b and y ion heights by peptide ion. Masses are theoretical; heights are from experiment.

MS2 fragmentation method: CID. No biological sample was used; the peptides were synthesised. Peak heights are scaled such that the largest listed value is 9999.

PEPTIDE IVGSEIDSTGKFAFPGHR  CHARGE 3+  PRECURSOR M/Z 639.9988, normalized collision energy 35
853.418 9999 y_16++; 902.952 837 y_17++; 716.870 536 y_13++; 602.815 522 y_11++; 466.252 513 y_4
613.320 429 y_5; 824.908 393 y_15++; 781.392 364 y_14++; 660.328 308 y_12++; 213.160 286 b_2
617.819 188 b_12++; 726.872 172 b_14++; 185.103 161 y_3++; 831.426 152 y_7; 714.367 150 b_7
599.340 143 b_6; 684.358 129 y_6; 559.299 126 y_10++; 508.775 113 y_9++; 486.256 105 b_5
803.909 92 b_16++; 872.439 90 b_17++; 801.399 85 b_8; 653.338 83 b_13++; 544.285 78 b_11++
775.398 75 b_15++; 233.630 66 y_4++; 357.213 62 b_4; 369.199 52 y_3; 270.181 52 b_3
312.178 41 y_2; 416.217 37 y_7++; 480.264 34 y_8++; 1305.668 34 b_13; 307.164 31 y_5++
959.468 30 b_10; 959.521 30 y_8; 1087.563 29 b_11; 1016.542 27 y_9; 1204.622 12 y_11
1452.737 12 b_14; 1117.590 11 y_10; 1234.631 7 b_12; 1432.733 7 y_13; 1319.649 4 y_12

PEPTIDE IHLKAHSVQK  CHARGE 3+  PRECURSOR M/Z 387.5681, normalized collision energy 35
455.777 9999 y_8++; 524.307 5366 y_9++; 251.150 3625 b_2; 507.796 2387 b_9++; 461.272 1050 y_4
350.716 918 b_6++; 147.113 716 y_1; 669.368 604 y_6; 399.235 551 y_7++; 364.234 533 b_3
443.767 513 b_8++; 299.669 504 y_5++; 374.240 467 y_3; 335.188 436 y_6++; 598.331 201 y_5
492.329 161 b_4; 282.187 102 b_5++; 275.171 100 y_2; 797.463 98 y_7; 231.140 93 y_4++
563.366 83 b_5; 886.526 69 b_8; 138.089 55 y_2++; 182.621 45 b_3++; 700.425 45 b_6
394.232 25 b_7++; 787.457 21 b_7; 910.547 20 y_8; 126.079 15 b_2++

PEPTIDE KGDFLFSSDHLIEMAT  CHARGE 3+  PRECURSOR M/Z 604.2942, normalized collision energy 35
846.409 9999 b_15++; 810.890 5151 b_14++; 745.370 2724 b_13++; 680.848 1194 b_12++; 567.764 873 b_10++
624.306 703 b_11++; 561.303 407 b_5; 708.372 384 b_6; 997.463 366 b_9; 451.186 294 y_4
841.890 256 y_15++; 814.413 204 y_7; 552.255 174 y_10++; 795.404 167 b_7; 813.379 154 y_14++
499.235 148 b_9++; 301.151 147 b_3; 682.332 143 y_12++; 508.740 138 y_9++; 625.790 131 y_11++
929.440 124 y_8; 407.710 107 y_7++; 755.866 98 y_13++; 191.103 95 y_2; 322.143 89 y_3
448.219 87 b_4; 441.721 86 b_8++; 465.223 82 y_8++; 677.354 80 y_6; 1134.521 57 b_10
882.436 57 b_8; 281.155 20 b_5++; 1016.472 20 y_9; 1363.656 19 y_12; 186.124 17 b_2
1247.605 10 b_11; 1250.572 1 y_11

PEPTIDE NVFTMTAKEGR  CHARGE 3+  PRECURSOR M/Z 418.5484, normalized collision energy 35
520.763 9999 y_9++; 214.119 904 b_2; 447.229 395 y_8++; 447.231 395 b_8++; 511.752 200 b_9++
396.705 149 y_7++; 570.298 111 y_10++; 361.183 107 y_3; 361.187 107 b_3; 331.185 46 y_6++
462.235 29 b_4; 232.140 25 y_2; 245.143 23 y_4++; 175.119 18 y_1; 489.278 16 y_4
540.263 11 b_10++; 280.661 9 y_5++; 560.315 9 y_5; 593.275 8 b_5; 661.363 7 y_6
792.403 1 y_7; 181.095 1 y_3++

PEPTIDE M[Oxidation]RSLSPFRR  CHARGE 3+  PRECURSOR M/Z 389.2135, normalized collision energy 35
288.174 9999 y_4++; 496.261 6738 b_8++; 431.748 6435 y_7++; 175.119 5053 y_1; 591.292 4436 b_5
504.260 2971 b_4; 331.690 2318 y_5++; 296.150 2165 b_5++; 575.341 2151 y_4; 478.288 994 y_3
239.648 759 y_3++; 304.144 686 b_2; 252.634 306 b_4++; 418.210 297 b_7++; 835.413 217 b_7
662.373 88 y_5; 166.114 51 y_2++; 196.092 48 b_3++; 688.345 23 b_6; 391.176 23 b_3

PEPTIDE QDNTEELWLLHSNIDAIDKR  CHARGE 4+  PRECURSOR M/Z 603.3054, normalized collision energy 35
565.318 9999 y_14+++; 651.346 9223 y_16+++; 790.871 8993 b_13++; 790.931 8993 y_13++; 641.349 8544 y_11++
527.623 8442 y_13+++; 697.891 7543 y_12++; 584.807 5668 y_10++; 723.043 5580 y_18+++; 465.597 5283 y_12+++
301.685 5122 y_5++; 685.029 4697 y_17+++; 303.214 3554 y_2; 717.269 2866 b_6; 717.389 2866 y_6
516.278 2663 y_9++; 588.226 2353 b_5; 418.241 2265 y_3; 427.902 2001 y_11+++; 531.325 1877 y_4
761.385 1701 y_19+++; 390.207 1135 y_10+++; 830.353 1064 b_7; 830.473 1064 y_7; 904.926 1050 b_15++
733.849 843 b_12++; 359.198 820 y_6++; 244.093 763 b_2; 415.740 761 y_7++; 911.994 724 y_15++
690.333 660 b_11++; 976.515 642 y_16++; 746.034 624 b_19+++; 1054.500 549 b_18++; 358.136 423 b_3
315.510 401 y_8+++; 459.183 385 b_4; 266.166 352 y_4++; 1129.516 348 b_9; 1016.432 330 b_8
175.119 311 y_1; 602.362 244 y_5; 944.516 176 y_8; 1031.548 163 y_9; 209.624 136 y_3++
940.445 93 b_16++; 344.521 88 y_9+++; 1242.600 69 b_10; 1141.574 45 y_19++

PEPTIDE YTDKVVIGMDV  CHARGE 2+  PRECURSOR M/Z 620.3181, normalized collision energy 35
819.461 9999 b_7; 561.779 9052 b_10++; 706.377 5546 b_6; 534.259 5034 y_5; 1007.523 4692 b_9
421.175 3601 y_4; 233.113 2990 y_2; 304.158 1825 b_5++; 975.518 1633 y_9; 607.309 1145 b_5
876.483 901 b_8; 504.265 899 b_9++; 633.328 823 y_6; 1122.550 786 b_10; 508.240 700 b_4
488.263 666 y_9++; 265.118 631 b_2; 364.154 451 y_3; 732.396 383 y_7; 538.786 382 y_10++
860.491 301 y_8; 438.745 292 b_8++; 380.145 201 b_3; 1076.566 127 y_10; 410.234 95 b_7++

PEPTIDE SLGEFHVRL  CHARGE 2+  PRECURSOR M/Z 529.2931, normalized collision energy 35
429.235 9999 y_7++; 671.315 4809 b_6; 671.399 4809 y_5; 857.463 4560 y_7; 463.746 4194 b_8++
387.187 2490 b_4; 387.271 2490 y_3; 288.203 1864 y_2; 485.777 1236 y_8++; 770.383 1154 b_7
336.161 1061 b_6++; 336.203 1061 y_5++; 201.123 891 b_2; 800.441 583 y_6; 258.145 435 b_3
524.330 398 y_4; 262.669 274 y_4++; 400.724 194 y_6++; 534.256 120 b_5; 926.484 34 b_8
970.547 23 y_8